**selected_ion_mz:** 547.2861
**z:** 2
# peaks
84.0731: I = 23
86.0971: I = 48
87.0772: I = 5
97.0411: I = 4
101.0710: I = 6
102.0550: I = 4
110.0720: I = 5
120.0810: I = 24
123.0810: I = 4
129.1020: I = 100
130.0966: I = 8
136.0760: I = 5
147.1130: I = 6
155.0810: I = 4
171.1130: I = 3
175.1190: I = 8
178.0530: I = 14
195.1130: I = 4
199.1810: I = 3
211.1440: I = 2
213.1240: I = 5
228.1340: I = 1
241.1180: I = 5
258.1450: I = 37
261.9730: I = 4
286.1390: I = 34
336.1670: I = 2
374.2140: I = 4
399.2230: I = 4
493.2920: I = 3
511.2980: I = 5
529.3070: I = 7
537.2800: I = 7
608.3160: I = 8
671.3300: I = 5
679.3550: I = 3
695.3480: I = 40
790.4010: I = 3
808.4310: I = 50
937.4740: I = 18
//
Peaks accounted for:
175.1190: y1
374.2140: y3
537.2800: y4
608.3160: y5
695.3480: y6
808.4310: y7
937.4740: y8
286.1390: b2
399.2230: b3
129.1020: a1
258.1450: a2
86.0971: L/I immonium
101.0710: Q immonium
102.0550: E immonium
136.0760: Y immonium
Proposed sequence: (cam)-VEISAYAQR
How sure: high
Lower-ranked matches: none
Calculated mass: 1092.5564 Da | Explained intensity: 71% | Backbone bonds with an ion: 7 of 8 | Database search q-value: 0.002 | Residues whose order the peaks leave open: A7-Q8

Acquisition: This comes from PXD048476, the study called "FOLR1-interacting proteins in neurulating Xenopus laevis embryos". Sampled organism(s): Xenopus laevis. The study asks how folate receptor 1 (FOLR1) acts during neural tube formation beyond its role in folate transport. FOLR1 was immunoprecipitated from lysates of neurulating Xenopus laevis embryos, and the co-precipitated proteins were identified by LC-MS/MS. Control immunoprecipitations used anti-GFP antibody or normal rabbit IgG. Digestion enzyme: trypsin. Instrument: Q Exactive.